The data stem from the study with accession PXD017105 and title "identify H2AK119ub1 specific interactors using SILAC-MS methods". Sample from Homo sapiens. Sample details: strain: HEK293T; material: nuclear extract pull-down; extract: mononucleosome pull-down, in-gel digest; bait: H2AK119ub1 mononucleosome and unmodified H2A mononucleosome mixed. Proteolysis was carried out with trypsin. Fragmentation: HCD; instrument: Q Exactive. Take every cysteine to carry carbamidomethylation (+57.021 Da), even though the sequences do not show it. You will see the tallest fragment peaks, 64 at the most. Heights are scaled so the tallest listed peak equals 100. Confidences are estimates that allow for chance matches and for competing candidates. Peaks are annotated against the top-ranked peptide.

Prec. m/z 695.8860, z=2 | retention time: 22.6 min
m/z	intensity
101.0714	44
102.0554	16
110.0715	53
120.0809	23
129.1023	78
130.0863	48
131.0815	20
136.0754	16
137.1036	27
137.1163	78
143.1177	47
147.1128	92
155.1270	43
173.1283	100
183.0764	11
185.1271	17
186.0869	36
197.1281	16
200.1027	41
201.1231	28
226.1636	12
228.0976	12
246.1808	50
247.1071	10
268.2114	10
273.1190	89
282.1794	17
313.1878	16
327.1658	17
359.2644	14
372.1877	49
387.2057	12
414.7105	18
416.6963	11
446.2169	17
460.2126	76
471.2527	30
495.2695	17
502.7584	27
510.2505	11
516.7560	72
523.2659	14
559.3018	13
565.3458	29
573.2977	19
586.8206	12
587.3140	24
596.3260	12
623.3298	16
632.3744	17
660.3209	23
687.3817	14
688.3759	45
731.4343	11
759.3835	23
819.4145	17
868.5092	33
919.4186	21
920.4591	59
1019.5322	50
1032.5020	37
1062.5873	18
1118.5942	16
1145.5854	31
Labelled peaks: 147.11 [y1], 246.18 [y2], 359.26 [y3], 632.37 [y5], 868.51 [y7], 1062.59 [y9], 201.12 [b2], 523.27 [b5], 660.32 [b6], 759.38 [b7], 919.42 [b8], 460.21 [b8++], 1032.50 [b9], 516.76 [b9++], 1145.59 [b10], 573.30 [b10++], 129.10 [y1-H2O], 130.09 [y1-NH3], 587.31 [y10-NH3++], 173.13 [a2], 495.27 [a5], 186.09 [int(QG)], 387.21 [int(CLL)], 510.25 [int(HVCL)], 101.07 [imm Q], 110.07 [imm H]
Assignment: SIQGHHVCLLVK, probability 99%
PTMs: only the fixed ones
Elemental formula: C61H103N19O16S
Theoretical neutral mass: 1389.7551 Da
Backbone bonds with an ion: 9 of 11
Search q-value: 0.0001
Organism: Homo sapiens
Precursor neutral mass: 1389.757 Da
Stretches of unproven order: S1-I2, G4-H5